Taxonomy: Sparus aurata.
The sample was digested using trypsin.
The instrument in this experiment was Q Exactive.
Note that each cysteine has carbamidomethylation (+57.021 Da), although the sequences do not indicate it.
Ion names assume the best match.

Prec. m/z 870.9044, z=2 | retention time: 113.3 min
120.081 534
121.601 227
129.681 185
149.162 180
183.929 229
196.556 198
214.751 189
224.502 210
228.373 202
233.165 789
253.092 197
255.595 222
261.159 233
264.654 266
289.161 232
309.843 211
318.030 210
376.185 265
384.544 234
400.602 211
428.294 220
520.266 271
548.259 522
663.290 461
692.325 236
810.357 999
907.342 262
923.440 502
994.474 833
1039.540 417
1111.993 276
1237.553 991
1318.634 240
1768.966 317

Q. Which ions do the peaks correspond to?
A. y2 at 289.161; y4 at 548.259; y5 at 663.290; y6 at 810.357; y7 at 923.440; y8 at 994.474; y11 at 1237.553; b2 at 261.159; b3 at 376.185; a2 at 233.165; imm. F at 120.081

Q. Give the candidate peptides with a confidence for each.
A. LFDQGGEAIFDQMNR - near certain, 99%

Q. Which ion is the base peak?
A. m/z: 810.357 | Ion: y6 | Description: the last 6 residues (FDQMNR), charge 1+

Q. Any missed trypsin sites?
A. No missed cleavages.

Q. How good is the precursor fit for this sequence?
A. Calculation gives m/z 870.9041, hence an error of +0.3 ppm.